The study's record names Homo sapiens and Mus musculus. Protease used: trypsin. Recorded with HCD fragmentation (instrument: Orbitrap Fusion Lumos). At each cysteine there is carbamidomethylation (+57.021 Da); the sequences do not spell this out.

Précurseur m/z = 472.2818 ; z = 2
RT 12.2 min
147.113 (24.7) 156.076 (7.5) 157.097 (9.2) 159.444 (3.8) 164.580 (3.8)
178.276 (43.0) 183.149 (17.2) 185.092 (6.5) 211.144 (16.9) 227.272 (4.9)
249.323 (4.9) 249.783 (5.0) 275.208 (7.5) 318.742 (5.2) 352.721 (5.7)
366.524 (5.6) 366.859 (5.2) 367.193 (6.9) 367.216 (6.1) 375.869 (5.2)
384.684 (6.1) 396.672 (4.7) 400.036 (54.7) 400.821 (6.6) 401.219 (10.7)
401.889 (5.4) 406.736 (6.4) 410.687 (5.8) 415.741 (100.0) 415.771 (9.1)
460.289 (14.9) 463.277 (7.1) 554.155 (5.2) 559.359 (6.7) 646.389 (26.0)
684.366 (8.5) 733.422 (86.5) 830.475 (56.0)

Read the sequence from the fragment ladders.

With a charge of 2+, the precursor at m/z 472.2818 amounts to 942.549 Da as a neutral molecule.

The y series goes from the C-terminus, and its starting value is water plus a proton (19.018):
y1 147.113: +128.095 = K
y2 275.208: +128.095 = K
y4 460.289: +185.081 = a gap consistent with A + N, or G + Q
y5 559.359: +99.070 = V
y6 646.389: +87.030 = S
y7 733.422: +87.033 = S
y8 830.475: +97.053 = P
MH+ minus the last y ion: 113.08 = L/I

Combined: LPSSV<gap 185.081>KK. These steps give only the mass of each gap. L = Leu or Ile.

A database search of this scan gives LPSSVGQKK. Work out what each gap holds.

185.081: GQ, 185.080 by calculation
Calculated mass 942.550 Da; observed 942.549 Da.

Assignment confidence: 99%
Peak identities:
mz,ion
147.113,y1
157.097,int(VG)
183.149,a2
185.092,int(PS)
211.144,b2
275.208,y2
367.216,y7 2+
406.736,y8-H2O 2+
415.741,y8 2+
460.289,y4
463.277,p-H2O 2+
559.359,y5
646.389,y6
733.422,y7
830.475,y8